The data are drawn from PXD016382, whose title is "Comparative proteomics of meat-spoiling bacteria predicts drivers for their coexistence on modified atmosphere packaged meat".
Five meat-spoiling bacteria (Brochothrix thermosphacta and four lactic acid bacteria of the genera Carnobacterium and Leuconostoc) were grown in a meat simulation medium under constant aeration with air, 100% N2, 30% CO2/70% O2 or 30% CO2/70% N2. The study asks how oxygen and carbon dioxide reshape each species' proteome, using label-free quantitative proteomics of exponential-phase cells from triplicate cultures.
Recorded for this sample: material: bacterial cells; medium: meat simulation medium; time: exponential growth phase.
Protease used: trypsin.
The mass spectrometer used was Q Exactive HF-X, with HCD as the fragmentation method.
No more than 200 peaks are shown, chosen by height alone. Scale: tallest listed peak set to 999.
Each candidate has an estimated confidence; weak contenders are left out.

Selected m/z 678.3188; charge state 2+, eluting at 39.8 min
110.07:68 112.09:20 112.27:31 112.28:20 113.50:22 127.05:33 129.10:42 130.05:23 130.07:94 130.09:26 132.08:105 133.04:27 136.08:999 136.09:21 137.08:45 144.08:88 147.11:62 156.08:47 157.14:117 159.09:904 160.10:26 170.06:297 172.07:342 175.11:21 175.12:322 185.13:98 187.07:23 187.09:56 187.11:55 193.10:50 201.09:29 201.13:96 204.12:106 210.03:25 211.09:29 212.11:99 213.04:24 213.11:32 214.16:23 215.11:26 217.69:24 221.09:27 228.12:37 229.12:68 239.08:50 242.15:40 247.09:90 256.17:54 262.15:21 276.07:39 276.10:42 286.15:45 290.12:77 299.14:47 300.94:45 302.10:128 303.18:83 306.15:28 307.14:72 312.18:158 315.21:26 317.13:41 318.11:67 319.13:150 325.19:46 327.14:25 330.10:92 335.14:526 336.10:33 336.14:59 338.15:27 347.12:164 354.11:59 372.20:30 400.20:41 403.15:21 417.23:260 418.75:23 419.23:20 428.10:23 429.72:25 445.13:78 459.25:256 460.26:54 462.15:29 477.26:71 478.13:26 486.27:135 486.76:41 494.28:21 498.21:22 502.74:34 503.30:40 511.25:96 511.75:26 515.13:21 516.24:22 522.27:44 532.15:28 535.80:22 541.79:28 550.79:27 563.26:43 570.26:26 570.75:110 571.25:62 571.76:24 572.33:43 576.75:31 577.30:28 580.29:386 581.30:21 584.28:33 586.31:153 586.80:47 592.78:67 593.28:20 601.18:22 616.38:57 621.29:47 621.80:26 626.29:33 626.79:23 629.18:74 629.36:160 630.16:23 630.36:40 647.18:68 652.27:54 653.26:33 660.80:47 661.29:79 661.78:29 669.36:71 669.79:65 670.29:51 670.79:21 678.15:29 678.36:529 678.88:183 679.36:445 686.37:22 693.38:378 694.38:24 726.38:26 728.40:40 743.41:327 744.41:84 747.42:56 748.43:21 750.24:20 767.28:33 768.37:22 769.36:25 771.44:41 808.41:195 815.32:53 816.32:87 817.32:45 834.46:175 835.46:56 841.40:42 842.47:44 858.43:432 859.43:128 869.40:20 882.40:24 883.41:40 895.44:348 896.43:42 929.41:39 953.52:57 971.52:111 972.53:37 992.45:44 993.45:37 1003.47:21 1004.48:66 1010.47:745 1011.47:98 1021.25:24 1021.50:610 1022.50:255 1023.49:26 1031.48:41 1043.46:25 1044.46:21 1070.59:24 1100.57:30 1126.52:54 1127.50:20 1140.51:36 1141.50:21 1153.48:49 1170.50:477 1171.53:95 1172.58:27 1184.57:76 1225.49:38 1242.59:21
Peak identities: 175.12 y1 +R, 312.18 y2 +H, 459.25 y3 +F, 572.33 y4 +I, 629.36 y5 +G, 743.41 y6 +N, 372.20 y6(2+), 858.43 y7 +D, 429.72 y7(2+), 1021.50 y8 +Y, 511.25 y8(2+), 592.78 y9(2+) +Y, 621.29 y10(2+) +G, 172.07 b2 +NG, 335.14 b3 +Y, 726.38 y6-17, 841.40 y7-17, 1004.48 y8-17, 502.74 y8-17(2+), 584.28 y9-17(2+), 317.13 b3-18, 318.11 b3-17, 767.28 b7-17, 144.08 a2, 307.14 a3, 110.07 immonium H, 112.09 immonium R-17, 136.08 immonium Y, 137.08 immonium Y 13C, 336.14 b3 13C, 460.26 y3 13C, 511.75 y8(2+) 13C, 593.28 y9(2+) 13C, 621.80 y10(2+) 13C, 630.36 y5 13C, 744.41 y6 13C, 859.43 y7 13C, 1022.50 y8 13C
Ranking:
1) NGYYDNGIFHR, secure
Modified residues: none
Theoretical neutral mass: 1354.6054 Da
Precursor mass error: +13.0 ppm
Intensity explained: 32%
Observed mass: 1354.623 Da
Residues the ladder does not order: none